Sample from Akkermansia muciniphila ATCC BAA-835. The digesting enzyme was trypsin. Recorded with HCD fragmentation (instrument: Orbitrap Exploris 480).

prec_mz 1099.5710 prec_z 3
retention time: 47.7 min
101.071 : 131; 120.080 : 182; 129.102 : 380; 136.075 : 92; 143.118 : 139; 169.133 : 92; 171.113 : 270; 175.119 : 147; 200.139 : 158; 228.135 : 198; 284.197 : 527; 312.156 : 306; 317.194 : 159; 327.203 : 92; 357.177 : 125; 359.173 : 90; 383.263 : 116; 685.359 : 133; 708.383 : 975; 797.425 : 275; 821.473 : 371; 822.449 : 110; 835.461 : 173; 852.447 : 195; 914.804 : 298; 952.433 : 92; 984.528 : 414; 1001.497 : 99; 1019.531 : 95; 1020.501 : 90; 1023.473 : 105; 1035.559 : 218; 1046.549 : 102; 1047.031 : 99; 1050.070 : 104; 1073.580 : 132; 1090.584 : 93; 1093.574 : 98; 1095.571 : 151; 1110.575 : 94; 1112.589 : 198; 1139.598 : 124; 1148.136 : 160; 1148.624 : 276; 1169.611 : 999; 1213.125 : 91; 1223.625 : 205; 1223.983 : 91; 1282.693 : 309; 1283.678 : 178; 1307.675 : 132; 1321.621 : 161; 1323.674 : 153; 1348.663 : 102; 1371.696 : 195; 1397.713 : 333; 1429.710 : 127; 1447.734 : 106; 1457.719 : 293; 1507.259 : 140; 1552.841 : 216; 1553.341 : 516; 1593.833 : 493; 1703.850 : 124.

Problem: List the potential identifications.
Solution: AVIVGDESTFGKGSVQQPVDIGQYLPFFAAR - very strong

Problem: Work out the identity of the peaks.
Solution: {"imm(Q)": 101.071, "imm(F)": 120.080, "imm(Y)": 136.075, "a2+": 143.118, "b2+": 171.113, "y1+": 175.119, "internal VQ-CO": 200.139, "internal VQ": 228.135, "b3+": 284.197, "internal PVD": 312.156, "y3+": 317.194, "b4+": 383.263, "y6+": 708.383, "y14++": 797.425, "y7+": 821.473, "b17++": 852.447, "y8+": 984.528, "b10-H2O+": 1001.497, "y19++": 1047.031, "p-H2O+++": 1093.574, "y9-NH3+": 1095.571, "y9+": 1112.589, "y21++": 1139.598, "y10+": 1169.611, "y22++": 1213.125, "y11+": 1282.693, "b14+": 1348.663, "y25++": 1371.696, "y12+": 1397.713, "b15-H2O+": 1429.710, "b15+": 1447.734, "y27++": 1457.719, "y28++": 1507.259, "y14+": 1593.833, "b17+": 1703.850}

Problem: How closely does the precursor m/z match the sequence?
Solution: Compared with the calculated m/z (1099.5699), the error amounts to +1.0 ppm.

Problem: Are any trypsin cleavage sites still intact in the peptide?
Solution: 1, namely after K12.